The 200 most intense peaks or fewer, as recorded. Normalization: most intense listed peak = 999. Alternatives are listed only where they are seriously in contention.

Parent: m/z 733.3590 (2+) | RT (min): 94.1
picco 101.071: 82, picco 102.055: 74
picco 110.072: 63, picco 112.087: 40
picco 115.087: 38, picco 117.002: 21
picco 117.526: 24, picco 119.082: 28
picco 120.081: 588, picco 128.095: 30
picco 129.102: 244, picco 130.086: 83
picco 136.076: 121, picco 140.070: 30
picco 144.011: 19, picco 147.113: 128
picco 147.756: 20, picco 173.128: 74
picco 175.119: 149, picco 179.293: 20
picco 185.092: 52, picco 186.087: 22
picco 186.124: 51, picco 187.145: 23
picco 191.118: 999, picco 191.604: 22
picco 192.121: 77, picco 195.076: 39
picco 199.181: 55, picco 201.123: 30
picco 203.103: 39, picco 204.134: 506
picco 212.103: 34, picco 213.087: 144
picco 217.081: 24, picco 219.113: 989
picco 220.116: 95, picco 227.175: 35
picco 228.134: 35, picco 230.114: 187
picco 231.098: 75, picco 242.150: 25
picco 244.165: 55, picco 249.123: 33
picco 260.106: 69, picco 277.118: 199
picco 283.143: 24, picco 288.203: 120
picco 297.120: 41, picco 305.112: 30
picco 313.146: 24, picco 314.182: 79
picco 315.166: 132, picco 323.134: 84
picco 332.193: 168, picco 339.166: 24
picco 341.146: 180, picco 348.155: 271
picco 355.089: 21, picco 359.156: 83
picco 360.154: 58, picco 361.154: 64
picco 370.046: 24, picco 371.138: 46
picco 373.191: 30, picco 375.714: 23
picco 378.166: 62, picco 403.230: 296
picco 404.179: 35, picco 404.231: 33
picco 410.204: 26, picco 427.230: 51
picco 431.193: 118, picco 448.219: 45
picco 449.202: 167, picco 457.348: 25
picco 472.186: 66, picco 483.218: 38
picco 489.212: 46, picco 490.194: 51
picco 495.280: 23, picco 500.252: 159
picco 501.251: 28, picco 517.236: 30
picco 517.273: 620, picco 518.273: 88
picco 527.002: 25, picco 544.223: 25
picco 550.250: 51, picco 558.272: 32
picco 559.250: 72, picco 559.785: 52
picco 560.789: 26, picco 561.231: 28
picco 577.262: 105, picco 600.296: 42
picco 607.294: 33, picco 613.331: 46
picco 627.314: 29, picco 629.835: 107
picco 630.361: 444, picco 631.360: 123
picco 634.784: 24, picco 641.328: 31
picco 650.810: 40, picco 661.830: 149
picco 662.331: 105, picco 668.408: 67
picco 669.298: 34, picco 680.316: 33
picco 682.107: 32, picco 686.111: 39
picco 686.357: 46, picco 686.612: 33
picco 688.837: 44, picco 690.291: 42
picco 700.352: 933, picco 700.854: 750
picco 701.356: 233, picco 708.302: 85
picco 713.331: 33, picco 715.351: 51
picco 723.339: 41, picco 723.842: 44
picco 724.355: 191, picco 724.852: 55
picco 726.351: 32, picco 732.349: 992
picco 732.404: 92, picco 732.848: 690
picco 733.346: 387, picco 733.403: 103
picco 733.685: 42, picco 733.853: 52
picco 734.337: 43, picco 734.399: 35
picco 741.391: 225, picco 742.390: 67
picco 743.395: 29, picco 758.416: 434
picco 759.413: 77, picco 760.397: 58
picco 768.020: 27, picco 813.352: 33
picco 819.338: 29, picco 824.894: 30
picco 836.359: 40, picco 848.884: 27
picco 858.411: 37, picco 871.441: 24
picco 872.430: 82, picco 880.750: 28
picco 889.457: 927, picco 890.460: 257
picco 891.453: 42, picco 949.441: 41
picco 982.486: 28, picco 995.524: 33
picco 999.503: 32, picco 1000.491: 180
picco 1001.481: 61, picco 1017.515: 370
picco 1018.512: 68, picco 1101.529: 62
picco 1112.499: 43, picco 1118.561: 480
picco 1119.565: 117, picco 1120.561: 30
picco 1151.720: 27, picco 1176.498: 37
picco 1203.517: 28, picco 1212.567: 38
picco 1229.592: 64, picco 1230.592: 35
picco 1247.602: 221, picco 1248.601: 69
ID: AFETQMQINAQGK
Confidence: almost certain, 99%
Mods: none
Calculated mass: 1464.7031 Da
Precursor mass error: +0.2 ppm
Bond coverage: 11 of 12
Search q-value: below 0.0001
Species: Drosophila melanogaster
Neutral mass: 1464.703 Da
Fragment matches: 191.12 (a2), 219.11 (b2), 889.46 (y8), 517.27 (y5), 120.08 (imm(F)), 204.13 (y2), 1118.56 (y10), 630.36 (y6), 758.42 (y7), 1017.52 (y9), 403.23 (y4), 348.16 (b3), 890.46 (y8 iso1), 129.10 (y1-H2O), 741.39 (y7-NH3), 1247.60 (y11), 277.12 (int FE), 724.36 (precursor-H2O++), 230.11 (int TQ), 1000.49 (y9-NH3), 341.15 (int ETQ-H2O), 332.19 (y3), 449.20 (b4), 213.09 (int ET-H2O), 315.17 (y3-NH3), 147.11 (y1), 631.36 (y6 iso1), 431.19 (b4-H2O), 1119.57 (y10 iso1), 577.26 (b5), 220.12 (b2 iso1), 518.27 (y5 iso1), 708.30 (b6), 130.09 (y1-NH3), 359.16 (int ETQ), 872.43 (y8-NH3), 101.07 (imm(Q)), 314.18 (y3-H2O), 192.12 (a2 iso1), 759.41 (y7 iso1), 231.10 (int ET), 102.06 (imm(E)), 559.25 (b5-H2O), 1248.60 (y11 iso1), 260.11 (int QM), 1018.51 (y9 iso1), 742.39 (y7-NH3 iso1), 361.15 (int TQM), 1229.59 (y11-H2O), 1101.53 (y10-NH3), 378.17 (int FET), 360.15 (int FET-H2O), 724.85 (precursor-H2O++ iso1), 559.79 (y10++), 427.23 (int QINA), 186.12 (y2-H2O), 490.19 (int ETQM), 613.33 (y6-NH3), 489.21 (int TQMQ), 688.84 (y12-H2O++), 690.29 (b6-H2O), 949.44 (b8), 836.36 (b7), 203.10 (int ET-CO), 228.13 (int IN), 1230.59 (y11-H2O iso1), 212.10 (int TQ-H2O), 404.23 (y4 iso1), 249.12 (int FE-CO), 373.19 (int MQI), 1120.56 (y10 iso2), 819.34 (b7-NH3), 743.40 (y7-NH3 iso2), 501.25 (int QMQI), 242.15 (int QI), 186.09 (int NA)

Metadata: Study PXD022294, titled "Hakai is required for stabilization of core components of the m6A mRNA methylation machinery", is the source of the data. The analysed material came from Drosophila melanogaster. Recorded for this sample: strain: S2R+; material: cells; genotype: control knockdown (lacZ dsRNA). The digesting enzyme was trypsin. Spectra from Q Exactive Plus, fragmentation method HCD.